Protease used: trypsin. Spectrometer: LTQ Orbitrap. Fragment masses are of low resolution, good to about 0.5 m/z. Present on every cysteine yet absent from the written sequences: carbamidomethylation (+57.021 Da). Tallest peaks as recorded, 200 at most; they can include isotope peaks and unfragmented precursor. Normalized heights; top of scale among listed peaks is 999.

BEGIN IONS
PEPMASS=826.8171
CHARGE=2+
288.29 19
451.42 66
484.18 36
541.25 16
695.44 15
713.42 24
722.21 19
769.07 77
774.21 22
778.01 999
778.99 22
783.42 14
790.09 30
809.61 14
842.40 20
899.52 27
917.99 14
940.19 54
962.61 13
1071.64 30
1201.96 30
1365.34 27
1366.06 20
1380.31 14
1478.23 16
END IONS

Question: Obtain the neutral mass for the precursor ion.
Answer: The neutral mass is 1651.620 Da, from (m/z − 1.00728) × 2.

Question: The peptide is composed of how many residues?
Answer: The peptide is 12 residues long.

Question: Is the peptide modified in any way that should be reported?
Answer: Yes. What should be reported: acetylation on the N-terminus and phosphorylation on S1.

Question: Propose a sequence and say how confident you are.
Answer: (+42.01)-S(+79.97)DQEGDWDFYLR
Confidence: 0.99

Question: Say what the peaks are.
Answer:
mz,ion
288.29,y2 +LR
451.42,y3 +Y
713.42,y5 +DF
899.52,y6 +W
1071.64,y8 +GD
940.19,b7
1365.34,b10 +DFY
695.44,y5-H2O
484.18,b4-H3PO4
541.25,b5-H3PO4
842.40,b7-H3PO4
778.01,precursor-H3PO4^2

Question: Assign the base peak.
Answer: m/z 778.01, ion precursor-H3PO4^2, the whole peptide after loss of phosphoric acid.

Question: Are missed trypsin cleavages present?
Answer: It has none.

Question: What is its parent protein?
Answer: AP-5 complex subunit zeta-1 (At3g15160, Q8H1F1), residues 2 to 13 (not unique: other genes encoding it, 2).

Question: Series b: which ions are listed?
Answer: b7 and b10.